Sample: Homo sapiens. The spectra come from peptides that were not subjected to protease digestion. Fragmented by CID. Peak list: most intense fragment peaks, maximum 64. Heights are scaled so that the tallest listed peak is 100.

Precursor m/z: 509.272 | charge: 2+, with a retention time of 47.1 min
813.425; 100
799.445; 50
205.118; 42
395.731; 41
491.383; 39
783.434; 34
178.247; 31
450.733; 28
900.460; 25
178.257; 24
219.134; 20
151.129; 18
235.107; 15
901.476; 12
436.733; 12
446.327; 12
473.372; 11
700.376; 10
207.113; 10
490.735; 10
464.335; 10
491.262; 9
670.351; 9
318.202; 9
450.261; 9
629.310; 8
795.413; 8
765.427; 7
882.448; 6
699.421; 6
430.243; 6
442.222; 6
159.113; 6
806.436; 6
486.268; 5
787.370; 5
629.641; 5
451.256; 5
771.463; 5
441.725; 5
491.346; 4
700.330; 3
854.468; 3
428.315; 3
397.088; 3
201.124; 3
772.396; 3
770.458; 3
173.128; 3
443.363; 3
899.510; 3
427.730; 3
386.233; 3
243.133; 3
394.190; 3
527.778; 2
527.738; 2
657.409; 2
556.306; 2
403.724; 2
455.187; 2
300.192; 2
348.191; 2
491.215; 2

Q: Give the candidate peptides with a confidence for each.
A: YALNHTLSV [99%]

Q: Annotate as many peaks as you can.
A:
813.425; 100 b7
799.445; 50 ?
205.118; 42 y2
395.731; 41 ?
491.383; 39 ?
783.434; 34 y7
178.247; 31 ?
450.733; 28 b8^2+
900.460; 25 b8
178.257; 24 ?
219.134; 20 ?
151.129; 18 ?
235.107; 15 b2
901.476; 12 ?
436.733; 12 ?
446.327; 12 ?
473.372; 11 ?
700.376; 10 ?
207.113; 10 a2
490.735; 10 ?
464.335; 10 ?
491.262; 9 ?
670.351; 9 y6
318.202; 9 y3
450.261; 9 ?
629.310; 8 ?
795.413; 8 b7-18
765.427; 7 y7-18
882.448; 6 b8-18
699.421; 6 ?
430.243; 6 ?
442.222; 6 b8-17^2+
159.113; 6 ?
806.436; 6 ?
486.268; 5 ?
787.370; 5 ?
629.641; 5 ?
451.256; 5 ?
771.463; 5 ?
441.725; 5 b8-18^2+
491.346; 4 ?
700.330; 3 ?
854.468; 3 y8
428.315; 3 ?
397.088; 3 ?
201.124; 3 int LS
772.396; 3 ?
770.458; 3 ?
173.128; 3 int LS-28
443.363; 3 ?
899.510; 3 ?
427.730; 3 ?
386.233; 3 ?
243.133; 3 ?
394.190; 3 ?
527.778; 2 ?
527.738; 2 ?
657.409; 2 ?
556.306; 2 y5
403.724; 2 ?
455.187; 2 ?
300.192; 2 y3-18
348.191; 2 b3
491.215; 2 ?

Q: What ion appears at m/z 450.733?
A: The peak at m/z 450.733 is the ion b8^2+, which here means the first 8 residues (YALNHTLS), charge 2+.